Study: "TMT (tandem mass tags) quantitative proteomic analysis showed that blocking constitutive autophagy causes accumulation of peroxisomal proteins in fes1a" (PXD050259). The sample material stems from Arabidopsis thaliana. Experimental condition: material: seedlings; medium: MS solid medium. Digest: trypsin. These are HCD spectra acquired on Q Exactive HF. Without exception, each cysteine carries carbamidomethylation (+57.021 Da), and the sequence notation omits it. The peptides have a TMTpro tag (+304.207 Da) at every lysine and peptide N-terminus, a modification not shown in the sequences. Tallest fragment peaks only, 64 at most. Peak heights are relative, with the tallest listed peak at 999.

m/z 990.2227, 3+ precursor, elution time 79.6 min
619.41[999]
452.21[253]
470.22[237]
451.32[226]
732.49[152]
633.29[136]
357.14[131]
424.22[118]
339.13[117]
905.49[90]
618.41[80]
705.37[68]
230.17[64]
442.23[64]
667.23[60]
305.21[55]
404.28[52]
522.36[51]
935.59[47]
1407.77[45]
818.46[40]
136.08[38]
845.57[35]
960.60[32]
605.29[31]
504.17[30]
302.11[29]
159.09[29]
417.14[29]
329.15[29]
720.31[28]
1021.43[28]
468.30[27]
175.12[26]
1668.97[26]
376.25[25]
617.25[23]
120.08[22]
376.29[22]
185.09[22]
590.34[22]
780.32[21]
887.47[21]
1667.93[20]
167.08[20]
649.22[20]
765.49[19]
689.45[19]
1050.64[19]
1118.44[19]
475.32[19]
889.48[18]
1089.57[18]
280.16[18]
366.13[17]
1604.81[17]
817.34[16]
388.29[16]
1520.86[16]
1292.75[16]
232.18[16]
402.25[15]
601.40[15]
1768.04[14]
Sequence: VADDLSPSIVFIDEIDAVGTKR [confident, 99%]
Mods: only the fixed ones | Elemental formula: C120[13C]14H220N28[15N]4O42 | Monoisotopic mass: 2967.6414 Da | Error: +1.6 ppm | Explained intensity: 16% | Cleavages seen: 14 of 21 | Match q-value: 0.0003 | Precursor neutral mass: 2967.646 Da | Order taken from the database: P7-S8, I9-V10, E14-D16, A17-V18, G19-K21
What each peak is:
619.41[999] = unassigned
452.21[253] = unassigned
470.22[237] = unassigned
451.32[226] = unassigned
732.49[152] = unassigned
633.29[136] = unassigned
357.14[131] = unassigned
424.22[118] = unassigned
339.13[117] = unassigned
905.49[90] = b6
618.41[80] = unassigned
705.37[68] = b4
230.17[64] = unassigned
442.23[64] = unassigned
667.23[60] = unassigned
305.21[55] = cleaved tag
404.28[52] = b1
522.36[51] = unassigned
935.59[47] = y6
1407.77[45] = y10
818.46[40] = b5
136.08[38] = unassigned
845.57[35] = unassigned
960.60[32] = unassigned
605.29[31] = unassigned
504.17[30] = unassigned
302.11[29] = unassigned
159.09[29] = unassigned
417.14[29] = unassigned
329.15[29] = unassigned
720.31[28] = unassigned
1021.43[28] = unassigned
468.30[27] = y6++
175.12[26] = y1
1668.97[26] = unassigned
376.25[25] = unassigned
617.25[23] = unassigned
120.08[22] = imm(F)
376.29[22] = a1
185.09[22] = unassigned
590.34[22] = b3
780.32[21] = unassigned
887.47[21] = b6-H2O
1667.93[20] = y12
167.08[20] = unassigned
649.22[20] = unassigned
765.49[19] = y4
689.45[19] = unassigned
1050.64[19] = unassigned
1118.44[19] = unassigned
475.32[19] = b2
889.48[18] = unassigned
1089.57[18] = b8
280.16[18] = unassigned
366.13[17] = unassigned
1604.81[17] = unassigned
817.34[16] = unassigned
388.29[16] = unassigned
1520.86[16] = y11
1292.75[16] = y9
232.18[16] = unassigned
402.25[15] = unassigned
601.40[15] = unassigned
1768.04[14] = unassigned